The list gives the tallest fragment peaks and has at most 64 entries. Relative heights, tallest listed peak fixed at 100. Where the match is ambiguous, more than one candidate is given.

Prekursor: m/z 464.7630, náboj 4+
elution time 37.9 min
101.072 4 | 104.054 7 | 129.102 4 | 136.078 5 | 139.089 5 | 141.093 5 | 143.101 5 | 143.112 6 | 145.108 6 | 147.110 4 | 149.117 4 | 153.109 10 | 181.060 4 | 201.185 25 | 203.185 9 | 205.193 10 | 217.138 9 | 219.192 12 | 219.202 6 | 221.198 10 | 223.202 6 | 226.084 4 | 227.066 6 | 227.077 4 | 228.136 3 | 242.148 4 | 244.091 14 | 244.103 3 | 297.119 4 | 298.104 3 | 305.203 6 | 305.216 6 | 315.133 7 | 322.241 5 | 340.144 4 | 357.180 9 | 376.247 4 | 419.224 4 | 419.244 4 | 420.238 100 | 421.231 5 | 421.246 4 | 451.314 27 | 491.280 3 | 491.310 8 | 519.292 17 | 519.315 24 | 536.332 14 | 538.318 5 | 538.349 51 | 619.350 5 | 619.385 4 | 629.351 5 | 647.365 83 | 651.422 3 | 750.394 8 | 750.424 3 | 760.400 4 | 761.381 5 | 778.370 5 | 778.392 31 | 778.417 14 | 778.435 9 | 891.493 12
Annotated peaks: 451.314 y1 | 538.349 y2 | 651.422 y3 | 420.238 b1 | 519.315 b2 | 647.365 b3 | 778.417 b4 | 891.493 b5 | 629.351 b3-H2O | 760.400 b4-H2O | 761.381 b4-NH3 | 491.310 a2 | 619.350 precursor^3 | 228.136 internal VQ | 242.148 internal LQ | 244.091 internal QD | 101.072 imm Q | 104.054 imm M
Interpretation: [iTRAQ8plex]-DVQMLQDAISK[iTRAQ8plex] 99%
PTMs: an iTRAQ 8-plex tag on the N-terminus and an iTRAQ 8-plex tag on K11 | Elemental formula: C66[13C]14H138N20[15N]2O25S | Precursor error: -5.7 ppm | Intensity explained: 53% | Cleavages seen: 8 of 10 | Source protein: Hsp90 co-chaperone Cdc37 (CDC37, A0ABI8AJE7) | Residues: 373-383 | Taxon: Felis catus | Neutral mass: 1855.023 Da | Residues the ladder does not order: Q6-A8

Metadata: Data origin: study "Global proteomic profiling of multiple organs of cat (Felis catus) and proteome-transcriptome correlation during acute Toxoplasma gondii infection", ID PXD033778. Species sampled: Felis catus. Sample conditions: time: 7 days post-infection. The enzyme used for digestion was trypsin. Spectra were acquired on TripleTOF 5600.